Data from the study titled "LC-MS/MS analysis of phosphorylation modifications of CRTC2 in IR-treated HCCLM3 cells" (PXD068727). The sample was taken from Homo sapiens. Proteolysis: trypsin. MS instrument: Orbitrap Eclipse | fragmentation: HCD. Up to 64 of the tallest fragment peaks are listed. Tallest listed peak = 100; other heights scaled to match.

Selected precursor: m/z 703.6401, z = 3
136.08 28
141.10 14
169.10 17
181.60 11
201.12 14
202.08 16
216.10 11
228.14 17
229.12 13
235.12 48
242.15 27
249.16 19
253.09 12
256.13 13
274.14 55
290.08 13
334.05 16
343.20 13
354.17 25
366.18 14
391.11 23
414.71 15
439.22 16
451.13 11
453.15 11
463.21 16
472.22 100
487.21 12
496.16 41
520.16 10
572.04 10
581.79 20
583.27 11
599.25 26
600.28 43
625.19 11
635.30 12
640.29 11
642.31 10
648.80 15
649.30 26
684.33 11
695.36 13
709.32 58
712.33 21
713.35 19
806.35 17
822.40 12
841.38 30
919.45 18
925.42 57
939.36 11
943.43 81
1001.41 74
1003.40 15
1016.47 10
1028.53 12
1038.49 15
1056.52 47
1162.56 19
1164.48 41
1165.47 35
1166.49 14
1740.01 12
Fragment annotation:
m/z 141.10: int(PA-CO)
m/z 169.10: int(PA)
m/z 201.12: int(DI-CO)
m/z 202.08: int(NS)
m/z 216.10: int(SGA)
m/z 228.14: int(IN)
m/z 229.12: int(DI)
m/z 235.12: b2
m/z 253.09: int(HD)
m/z 256.13: y3-H2O
m/z 274.14: y3
m/z 354.17: b3-H2O
m/z 366.18: int(HDI)
m/z 391.11: int(C(+119.00)PA)
m/z 414.71: b7(2+)
m/z 451.13: int(VEC(+119.00))
m/z 463.21: b8-H2O(2+)
m/z 472.22: b8(2+)
m/z 487.21: b4
m/z 496.16: y4
m/z 520.16: int(EC(+119.00)PA)
m/z 600.28: b5
m/z 625.19: y5
m/z 648.80: b12-H2O(2+)
m/z 649.30: b12-NH3(2+)
m/z 684.33: b13-H2O(2+)
m/z 695.36: b6-H2O
m/z 925.42: b8-H2O
m/z 939.36: y9
m/z 943.43: b8
m/z 1038.49: b9-H2O
m/z 1056.52: b9
m/z 1166.49: y11
Candidate: HPHDIIDDINSGAVEC(+119.00)PAS
Assignment confidence: 90%
Modified residues: cysteinylation on C16 | Chemical formula: C86H133N25O33S2 | Precursor mass error: +2.2 ppm | Bonds covered: 10 of 18 | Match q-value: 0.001 | Protein match: Large ribosomal subunit protein uL11 (RPL12, P30050) | Protein positions: 147-165 | Taxon: Homo sapiens | Residues the ladder does not order: H1-P2, H3-D4, I6-D7, S11-V14, P17-S19